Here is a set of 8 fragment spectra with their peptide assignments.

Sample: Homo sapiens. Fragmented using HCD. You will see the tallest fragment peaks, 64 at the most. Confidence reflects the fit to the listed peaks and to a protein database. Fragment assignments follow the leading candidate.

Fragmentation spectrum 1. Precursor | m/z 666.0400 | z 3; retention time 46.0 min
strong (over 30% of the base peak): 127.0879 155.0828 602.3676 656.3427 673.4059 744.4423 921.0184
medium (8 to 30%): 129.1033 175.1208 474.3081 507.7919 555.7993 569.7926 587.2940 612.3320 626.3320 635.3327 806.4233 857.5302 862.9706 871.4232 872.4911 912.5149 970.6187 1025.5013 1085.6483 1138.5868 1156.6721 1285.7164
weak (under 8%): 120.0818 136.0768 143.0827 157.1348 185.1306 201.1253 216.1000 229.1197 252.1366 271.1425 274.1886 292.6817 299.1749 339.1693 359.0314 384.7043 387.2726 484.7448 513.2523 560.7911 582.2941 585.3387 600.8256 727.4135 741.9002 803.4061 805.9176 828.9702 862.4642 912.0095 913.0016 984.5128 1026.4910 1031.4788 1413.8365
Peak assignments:
| m/z | ion |
|---|---|
| 744.44 | y7 |
| 673.41 | y6 |
| 602.37 | y5 |
| 857.53 | y8 |
| 474.31 | y4 |
| 175.12 | y1 |
| 1285.72 | y12 |
| 970.62 | y9 |
| 1085.65 | y10 |
| 1156.67 | y11 |
| 727.41 | y7-NH3 |
| 387.27 | y3 |
| 185.13 | internal LA |
| 585.34 | y5-NH3 |
| 143.08 | internal AA |
| 271.14 | b3 |
| 201.13 | internal SL |
| 274.19 | y2 |
| 229.12 | internal DL |
| 157.13 | internal LA-CO |
| 292.68 | y5-H2O++ |
| 216.10 | internal QS |
Proposed peptide: (+43.01)-GAVRQREADLLAAQSLVR
Match confidence: fairly confident
Runners-up: nothing close
Modifications: carbamylation on the N-terminus | Chemical formula: C83H146N30O27 | Taxon: Homo sapiens

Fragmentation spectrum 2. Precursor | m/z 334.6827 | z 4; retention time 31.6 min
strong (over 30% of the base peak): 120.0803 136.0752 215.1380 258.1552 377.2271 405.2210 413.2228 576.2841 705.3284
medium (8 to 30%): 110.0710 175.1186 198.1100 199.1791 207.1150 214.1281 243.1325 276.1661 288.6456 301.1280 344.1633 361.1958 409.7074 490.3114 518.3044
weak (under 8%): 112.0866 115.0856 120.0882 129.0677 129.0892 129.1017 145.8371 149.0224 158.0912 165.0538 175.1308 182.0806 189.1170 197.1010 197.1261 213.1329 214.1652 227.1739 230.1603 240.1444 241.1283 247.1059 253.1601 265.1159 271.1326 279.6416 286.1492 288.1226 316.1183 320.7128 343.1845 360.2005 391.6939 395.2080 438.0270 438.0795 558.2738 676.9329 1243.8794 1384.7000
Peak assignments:
| m/z | ion |
|---|---|
| 405.22 | b3 |
| 576.28 | y4 |
| 120.08 | Imm-F |
| 377.23 | a3 |
| 705.33 | y5 |
| 136.08 | Imm-Y |
| 215.14 | internal LE-CO |
| 413.22 | y3 |
| 258.16 | b2 |
| 175.12 | y1 |
| 344.16 | y5-H2O++ |
| 276.17 | y2 |
| 110.07 | Imm-H |
| 288.65 | y4++ |
| 409.71 | y6++ |
| 207.12 | y3++ |
| 199.18 | internal LL-CO |
| 243.13 | internal LE |
| 301.13 | internal YH |
| 518.30 | b4 |
| 490.31 | a4 |
| 198.11 | y3-H2O++ |
| 558.27 | y4-H2O |
| 279.64 | y4-H2O++ |
| 241.13 | b2-NH3 |
| 112.09 | Imm-R-NH3 |
| 158.09 | y1-NH3 |
| 240.14 | b2-H2O |
| 230.16 | a2 |
| 227.17 | internal LL |
| 395.21 | y3-H2O |
Proposed peptide: RTFLLEYHTR
Match confidence: confident
Runners-up: nothing close
Modifications: none | Chemical formula: C61H94N18O16 | Taxon: Homo sapiens

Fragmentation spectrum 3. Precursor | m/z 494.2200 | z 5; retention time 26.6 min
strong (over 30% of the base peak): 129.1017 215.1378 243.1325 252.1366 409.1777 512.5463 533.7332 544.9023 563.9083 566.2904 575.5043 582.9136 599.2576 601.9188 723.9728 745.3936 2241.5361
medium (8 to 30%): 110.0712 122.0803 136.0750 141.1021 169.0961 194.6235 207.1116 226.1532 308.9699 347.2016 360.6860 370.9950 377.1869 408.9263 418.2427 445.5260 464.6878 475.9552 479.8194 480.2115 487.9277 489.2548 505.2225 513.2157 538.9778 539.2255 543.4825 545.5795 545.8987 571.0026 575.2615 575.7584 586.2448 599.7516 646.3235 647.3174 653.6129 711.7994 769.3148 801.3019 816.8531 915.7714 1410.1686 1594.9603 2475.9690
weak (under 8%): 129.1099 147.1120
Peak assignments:
| m/z | ion |
|---|---|
| 544.90 | y16+++ |
| 601.92 | y19+++ |
| 252.14 | y4++ |
| 566.29 | b6 |
| 599.26 | y11++ |
| 533.73 | y10++ |
| 243.13 | y4-H2O++ |
| 563.91 | y17+++ |
| 512.55 | y15+++ |
| 723.97 | y23+++ |
| 582.91 | y18+++ |
| 226.15 | internal PK |
| 110.07 | Imm-H |
| 136.08 | Imm-Y |
| 646.32 | b7-NH3 |
| 194.62 | y3++ |
| 816.85 | y16++ |
| 505.22 | y9++ |
| 360.69 | b8++ |
| 445.53 | y12+++ |
| 169.10 | b2 |
| 141.10 | a2 |
Proposed peptide: APKPDGPGGGPGGSHMGGNYGDDRRG as its M+1 isotope
Match confidence: fairly confident
Runners-up: nothing close
Modifications: none | Chemical formula: C100H152N36O36S | Taxon: Homo sapiens

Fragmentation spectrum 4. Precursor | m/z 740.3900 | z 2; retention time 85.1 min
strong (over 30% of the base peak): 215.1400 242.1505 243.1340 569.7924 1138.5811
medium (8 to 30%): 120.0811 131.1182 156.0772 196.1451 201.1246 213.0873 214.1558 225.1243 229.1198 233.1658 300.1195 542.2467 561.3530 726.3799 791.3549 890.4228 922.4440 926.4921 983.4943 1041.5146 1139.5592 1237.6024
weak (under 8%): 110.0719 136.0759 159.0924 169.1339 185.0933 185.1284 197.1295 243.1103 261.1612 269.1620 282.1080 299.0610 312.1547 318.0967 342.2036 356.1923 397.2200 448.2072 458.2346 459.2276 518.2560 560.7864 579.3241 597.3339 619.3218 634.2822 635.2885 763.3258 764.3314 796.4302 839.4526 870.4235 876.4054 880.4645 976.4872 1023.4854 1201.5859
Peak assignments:
| m/z | ion |
|---|---|
| 243.13 | b2 |
| 569.79 | y10++ |
| 215.14 | a2 |
| 1138.58 | y10 |
| 242.15 | internal LQ |
| 156.08 | y1 |
| 201.12 | internal SI |
| 214.16 | internal LQ-CO |
| 926.49 | y8 |
| 300.12 | internal PDS |
| 1041.51 | y9 |
| 213.09 | internal PD |
| 229.12 | internal EV |
| 726.38 | y6 |
| 225.12 | b2-H2O |
| 542.25 | internal PDSIE |
| 397.22 | y3 |
| 110.07 | Imm-H |
| 169.13 | internal VP-CO |
| 269.16 | y2 |
| 185.09 | internal PD-CO |
| 839.45 | y7 |
| 342.20 | b3 |
| 597.33 | y5 |
| 197.13 | internal VP |
| 579.32 | y5-H2O |
| 619.32 | y11++ |
| 560.79 | y10-H2O++ |
| 312.15 | internal VPD |
| 282.11 | internal PDS-H2O |
Proposed peptide: LEVPDSIESLQIH
Match confidence: confident
Runners-up: nothing close
Modifications: none | Chemical formula: C65H106N16O23 | Taxon: Homo sapiens

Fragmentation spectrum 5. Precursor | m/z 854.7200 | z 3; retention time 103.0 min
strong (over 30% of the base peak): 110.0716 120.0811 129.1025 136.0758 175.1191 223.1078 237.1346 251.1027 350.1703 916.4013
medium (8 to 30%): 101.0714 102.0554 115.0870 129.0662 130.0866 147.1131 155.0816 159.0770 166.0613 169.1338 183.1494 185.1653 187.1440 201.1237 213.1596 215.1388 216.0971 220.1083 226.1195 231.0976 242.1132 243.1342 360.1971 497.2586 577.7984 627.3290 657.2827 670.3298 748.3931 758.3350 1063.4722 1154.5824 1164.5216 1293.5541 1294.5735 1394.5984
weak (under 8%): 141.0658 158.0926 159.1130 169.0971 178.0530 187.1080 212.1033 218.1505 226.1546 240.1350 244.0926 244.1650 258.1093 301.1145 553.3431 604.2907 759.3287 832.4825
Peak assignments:
| m/z | ion |
|---|---|
| 223.11 | a2 |
| 251.10 | b2 |
| 136.08 | Imm-Y |
| 110.07 | Imm-H |
| 120.08 | Imm-F |
| 350.17 | b3 |
| 916.40 | y9 |
| 175.12 | y1 |
| 185.17 | internal VL-CO |
| 213.16 | internal VL |
| 360.20 | y4 |
| 1164.52 | y11 |
| 1063.47 | y10 |
| 101.07 | Imm-Q |
| 215.14 | internal LT |
| 102.06 | Imm-E |
| 497.26 | y5 |
| 159.08 | internal TG |
| 1394.60 | y13 |
| 758.34 | y7 |
| 187.14 | internal LT-CO |
| 231.10 | internal TE |
| 657.28 | y6 |
| 129.07 | internal GA |
| 1293.55 | y12 |
| 258.11 | internal EQ |
| 141.07 | internal TG-H2O |
| 158.09 | y1-NH3 |
Proposed peptide: SYVLTGTEQGMTETFGTTC(+57.02)HGAGR as its M+1 isotope
Match confidence: fairly confident
Runners-up: nothing close
Modifications: carbamidomethylation on C19 | Chemical formula: C106H165N31O39S2 | Taxon: Homo sapiens

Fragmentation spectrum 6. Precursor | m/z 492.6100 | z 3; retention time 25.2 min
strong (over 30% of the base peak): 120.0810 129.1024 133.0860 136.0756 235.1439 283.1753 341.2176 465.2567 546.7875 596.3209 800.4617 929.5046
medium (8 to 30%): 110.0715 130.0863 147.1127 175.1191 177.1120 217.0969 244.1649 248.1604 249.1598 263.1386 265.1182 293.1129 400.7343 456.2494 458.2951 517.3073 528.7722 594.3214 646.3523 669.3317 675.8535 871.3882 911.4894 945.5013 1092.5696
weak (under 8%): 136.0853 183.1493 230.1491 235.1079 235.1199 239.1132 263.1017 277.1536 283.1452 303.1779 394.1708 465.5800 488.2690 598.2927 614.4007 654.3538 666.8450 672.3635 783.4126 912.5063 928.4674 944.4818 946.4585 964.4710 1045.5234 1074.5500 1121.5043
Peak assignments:
| m/z | ion |
|---|---|
| 235.14 | internal VY-CO |
| 136.08 | Imm-Y |
| 129.10 | a1 |
| 929.50 | y8 |
| 546.79 | y9++ |
| 596.32 | y10++ |
| 800.46 | y7 |
| 465.26 | y8++ |
| 263.14 | internal VY |
| 130.09 | y1-NH3 |
| 265.12 | internal YE-CO |
| 147.11 | y1 |
| 911.49 | y8-H2O |
| 248.16 | y2 |
| 456.25 | y8-H2O++ |
| 1092.57 | y9 |
| 400.73 | y7++ |
| 293.11 | internal YE |
| 458.30 | y4 |
| 1074.55 | y9-H2O |
| 230.15 | y2-H2O |
| 614.40 | y5 |
Proposed peptide: (+43.01)-IKVYEGERPLTK
Match confidence: confident
Runners-up: nothing close
Modifications: carbamylation on the N-terminus | Chemical formula: C66H110N18O20 | Taxon: Homo sapiens

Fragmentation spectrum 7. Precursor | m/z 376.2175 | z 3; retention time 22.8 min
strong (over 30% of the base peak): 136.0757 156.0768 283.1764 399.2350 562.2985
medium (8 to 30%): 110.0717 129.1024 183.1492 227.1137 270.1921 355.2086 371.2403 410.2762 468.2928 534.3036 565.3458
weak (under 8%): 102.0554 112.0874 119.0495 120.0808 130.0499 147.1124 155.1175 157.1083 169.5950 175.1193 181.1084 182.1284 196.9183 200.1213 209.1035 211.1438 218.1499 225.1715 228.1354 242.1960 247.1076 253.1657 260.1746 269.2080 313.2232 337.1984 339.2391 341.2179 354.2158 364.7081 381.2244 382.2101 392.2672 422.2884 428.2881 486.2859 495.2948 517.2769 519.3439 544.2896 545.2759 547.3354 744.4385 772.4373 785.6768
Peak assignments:
| m/z | ion |
|---|---|
| 136.08 | Imm-Y |
| 399.24 | b3 |
| 562.30 | b4 |
| 156.08 | y1 |
| 283.18 | y5++ |
| 227.11 | y2 |
| 355.21 | y3 |
| 110.07 | Imm-H |
| 565.35 | y5 |
| 468.29 | y4 |
| 534.30 | a4 |
| 371.24 | a3 |
| 270.19 | b2 |
| 183.15 | internal PL-CO |
| 410.28 | internal PLKA |
| 102.06 | Imm-E |
| 211.14 | internal PL |
| 209.10 | y2-H2O |
| 339.24 | internal PLK |
| 242.20 | a2 |
| 112.09 | Imm-R-NH3 |
| 381.22 | b3-H2O |
| 364.71 | y6++ |
| 382.21 | b3-NH3 |
| 772.44 | b6 |
| 744.44 | a6 |
| 313.22 | internal LKA |
| 545.28 | b4-NH3 |
| 544.29 | b4-H2O |
| 200.12 | b3++ |
| 253.17 | b2-NH3 |
| 486.29 | b8++ |
| 337.20 | y3-H2O |
| 169.60 | y3-NH3++ |
Proposed peptide: RIEYPLKAH
Match confidence: confident
Runners-up: nothing close
Modifications: none | Chemical formula: C52H83N15O13 | Taxon: Homo sapiens

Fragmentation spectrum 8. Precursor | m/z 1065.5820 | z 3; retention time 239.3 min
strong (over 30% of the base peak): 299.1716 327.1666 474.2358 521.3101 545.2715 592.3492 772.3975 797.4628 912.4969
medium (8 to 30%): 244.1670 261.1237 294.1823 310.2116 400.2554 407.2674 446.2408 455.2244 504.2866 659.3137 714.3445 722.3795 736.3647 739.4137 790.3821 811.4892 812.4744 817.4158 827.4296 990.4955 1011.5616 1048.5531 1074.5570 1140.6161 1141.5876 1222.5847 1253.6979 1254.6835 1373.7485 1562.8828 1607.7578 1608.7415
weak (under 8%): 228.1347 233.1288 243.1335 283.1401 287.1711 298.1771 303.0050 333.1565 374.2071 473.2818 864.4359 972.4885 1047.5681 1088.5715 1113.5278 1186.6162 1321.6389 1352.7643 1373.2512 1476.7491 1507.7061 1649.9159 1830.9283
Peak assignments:
| m/z | ion |
|---|---|
| 797.46 | y7 |
| 912.50 | y8 |
| 1253.70 | y11 |
| 1011.56 | y9 |
| 1140.62 | y10 |
| 827.43 | b10-CH4SO |
| 990.50 | b11 |
| 790.38 | b9 |
| 1562.88 | y14 |
| 455.22 | b6-CH4SO |
| 1352.76 | y12 |
| 473.28 | y4 |
| 972.49 | b11-H2O |
| 1649.92 | y15 |
Proposed peptide: SGM(+15.99)GGITAVTVNQSLLSPLVLEVDPNIQAVR
Match confidence: fairly confident
Runners-up: nothing close
Modifications: oxidation on M3 | Chemical formula: C138H236N38O46S | Taxon: Homo sapiens